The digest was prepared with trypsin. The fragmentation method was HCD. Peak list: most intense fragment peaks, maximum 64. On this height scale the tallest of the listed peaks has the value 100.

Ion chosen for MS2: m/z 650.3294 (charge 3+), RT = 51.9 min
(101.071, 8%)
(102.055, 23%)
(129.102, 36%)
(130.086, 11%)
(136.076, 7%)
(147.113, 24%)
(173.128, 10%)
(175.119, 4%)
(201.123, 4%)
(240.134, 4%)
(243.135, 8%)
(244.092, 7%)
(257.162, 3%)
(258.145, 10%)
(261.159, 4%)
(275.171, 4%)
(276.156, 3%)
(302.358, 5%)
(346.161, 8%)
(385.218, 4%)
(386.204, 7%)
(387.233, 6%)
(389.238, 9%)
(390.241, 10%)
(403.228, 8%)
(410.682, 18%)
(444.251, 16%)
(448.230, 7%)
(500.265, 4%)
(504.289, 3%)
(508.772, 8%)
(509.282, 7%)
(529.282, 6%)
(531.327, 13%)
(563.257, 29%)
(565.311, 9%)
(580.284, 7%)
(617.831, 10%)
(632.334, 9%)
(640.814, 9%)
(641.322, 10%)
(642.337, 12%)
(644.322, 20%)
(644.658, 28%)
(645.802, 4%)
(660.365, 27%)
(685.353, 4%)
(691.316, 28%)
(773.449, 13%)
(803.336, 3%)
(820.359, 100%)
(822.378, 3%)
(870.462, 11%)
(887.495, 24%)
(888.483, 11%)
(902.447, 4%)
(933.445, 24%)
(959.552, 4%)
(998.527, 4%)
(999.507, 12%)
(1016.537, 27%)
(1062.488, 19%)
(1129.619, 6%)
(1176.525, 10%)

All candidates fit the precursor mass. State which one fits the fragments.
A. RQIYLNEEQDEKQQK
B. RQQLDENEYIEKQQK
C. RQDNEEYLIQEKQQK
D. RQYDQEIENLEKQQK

D. Matches among the b and y ions: 5 for A, 8 for B, 5 for C and 22 for D.

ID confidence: 99%
Peak assignments: 101.071 imm Q, 102.055 imm E, 129.102 y1-H2O+, 130.086 y1-NH3+, 136.076 imm Y, 147.113 y1+, 243.135 internal EI, 244.092 internal DQ, 257.162 y2-H2O+, 258.145 y2-NH3+, 275.171 y2+, 346.161 b5++, 385.218 y3-H2O+, 386.204 y3-NH3+, 387.233 y6++, 403.228 y3+, 410.682 b6++, 444.251 y7++, 448.230 b3+, 508.772 y8++, 531.327 y4+, 563.257 b4+, 565.311 y9++, 644.322 prec-H2O+++, 644.658 prec-NH3+++, 660.365 y5+, 685.353 y11-NH3++, 691.316 b5+, 773.449 y6+, 803.336 b6-NH3+, 820.359 b6+, 870.462 y7-NH3+, 887.495 y7+, 933.445 b7+, 998.527 y8-H2O+, 999.507 y8-NH3+, 1016.537 y8+, 1062.488 b8+, 1129.619 y9+, 1176.525 b9+